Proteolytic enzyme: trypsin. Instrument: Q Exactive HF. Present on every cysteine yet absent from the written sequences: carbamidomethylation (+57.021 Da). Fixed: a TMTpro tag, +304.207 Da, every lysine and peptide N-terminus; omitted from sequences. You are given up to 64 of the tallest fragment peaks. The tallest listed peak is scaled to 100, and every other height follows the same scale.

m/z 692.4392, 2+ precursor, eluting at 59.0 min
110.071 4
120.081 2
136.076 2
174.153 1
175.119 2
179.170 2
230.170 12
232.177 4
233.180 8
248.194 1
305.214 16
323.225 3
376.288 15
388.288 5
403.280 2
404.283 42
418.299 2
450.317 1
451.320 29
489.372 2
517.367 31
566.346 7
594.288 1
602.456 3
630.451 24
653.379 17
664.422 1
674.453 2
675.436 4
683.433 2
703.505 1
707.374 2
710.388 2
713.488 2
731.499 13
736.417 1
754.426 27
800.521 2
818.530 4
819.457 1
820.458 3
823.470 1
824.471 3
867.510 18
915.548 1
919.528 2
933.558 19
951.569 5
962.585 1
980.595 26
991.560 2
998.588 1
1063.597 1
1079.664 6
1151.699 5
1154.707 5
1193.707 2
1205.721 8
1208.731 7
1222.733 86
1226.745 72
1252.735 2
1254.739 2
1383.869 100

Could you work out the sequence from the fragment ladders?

The neutral mass calculated from the precursor m/z 692.4392 and charge 2+ is 1382.864 Da.

Beginning at water plus a proton (19.018), read the y ions from the C-terminus:
y1 451.320: +432.302 = K(+304.21)
y2 566.346: +115.026 = D
y3 653.379: +87.033 = S
y4 754.426: +101.047 = T
y5 867.510: +113.084 = L/I
y6 980.595: +113.085 = L/I
Remaining mass between the last y ion and MH+: 403.28 = V with the terminal +304.21

b ladder, starting at 1.007 for a proton, read from the N-terminus:
b1 404.283: +403.276 = V with the terminal +304.21
b2 517.367: +113.084 = L/I
b3 630.451: +113.084 = L/I
b4 731.499: +101.048 = T
b5 818.530: +87.031 = S
b6 933.558: +115.028 = D
MH+ less water exceeds the last b ion by 432.30, corresponding to K(+304.21)

Spectrum assigned to VLLTSDK (calc. 1382.863 Da). Caveat: nothing in these steps tells L from I.

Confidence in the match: confident
Annotated peaks: 1383.87: precursor | 404.28: b1 | 517.37: b2 | 451.32: y1 | 754.43: y4 | 980.60: y6 | 630.45: b3 | 933.56: b6 | 867.51: y5 | 653.38: y3 | 305.21: whole tag | 376.29: a1 | 731.50: b4 | 566.35: y2 | 818.53: b5 | 602.46: a3 | 489.37: a2 | 683.43: precursor-H2O(2+) | 713.49: b4-H2O | 800.52: b5-H2O | 915.55: b6-H2O | 703.51: a4 | 736.42: y4-H2O | 962.59: y6-H2O